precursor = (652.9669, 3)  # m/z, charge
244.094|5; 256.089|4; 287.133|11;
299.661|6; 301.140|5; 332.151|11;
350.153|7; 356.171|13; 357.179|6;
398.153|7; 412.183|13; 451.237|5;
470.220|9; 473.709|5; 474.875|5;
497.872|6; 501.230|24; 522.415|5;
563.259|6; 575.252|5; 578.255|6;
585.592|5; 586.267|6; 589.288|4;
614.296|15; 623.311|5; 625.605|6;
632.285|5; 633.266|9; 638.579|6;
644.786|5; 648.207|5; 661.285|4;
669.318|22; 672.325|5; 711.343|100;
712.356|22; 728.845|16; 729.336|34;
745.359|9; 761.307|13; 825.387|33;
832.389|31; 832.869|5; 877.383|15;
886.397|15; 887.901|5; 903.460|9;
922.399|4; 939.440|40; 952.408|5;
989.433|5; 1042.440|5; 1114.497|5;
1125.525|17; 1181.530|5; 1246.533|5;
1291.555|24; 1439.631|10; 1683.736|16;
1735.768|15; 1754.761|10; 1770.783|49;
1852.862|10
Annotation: y(3) +FER = 451.237, y(4) +Y = 614.296, y(5) +P = 711.343, y(5)^2 = 356.171, y(6) +N = 825.387, y(7) +N = 939.440, y(7)^2 = 470.220, y(8) +W = 1125.525, y(8)^2 = 563.259, y(9)^2 +Y = 644.786, y(11)^2 +PA = 728.845, y(15) = 1770.783, b(6) = 501.230, b(8) +PA = 669.318, b(9) +Y = 832.389, b(12) +WNN = 1246.533, y(2)-17 = 287.133, y(7)-17 = 922.399, y(11)-17 = 1439.631, y(15)-17^2 = 877.383, y(16)-17 = 1852.862, b(5)-18 = 412.183, b(11)-18 = 1114.497, int(AN(deam)G) = 244.094, int(PAYWN) = 632.285
Peptide call: SVAN(deam)GAPAYWNNPYFER
ID confidence: 0.95
Modifications: deamidation on N4; Chemical formula: C90H121N23O27; Theoretical neutral mass: 1955.8802 Da; Precursor error: -0.7 ppm; Backbone bonds with an ion: 9 of 16; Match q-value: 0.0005; From protein: SusC-like TonB-dependent receptor (Fjoh_0403, A5FMY7); Taxon: Flavobacterium johnsoniae; Neutral mass: 1955.879 Da; Residues whose order the peaks leave open: S1-V2, A3-A6, P7-A8, F15-R17

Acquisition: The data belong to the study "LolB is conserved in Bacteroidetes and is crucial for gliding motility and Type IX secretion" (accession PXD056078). Derived from Flavobacterium johnsoniae. The peptides come from proteins digested with trypsin. Analysis was carried out on timsTOF Pro.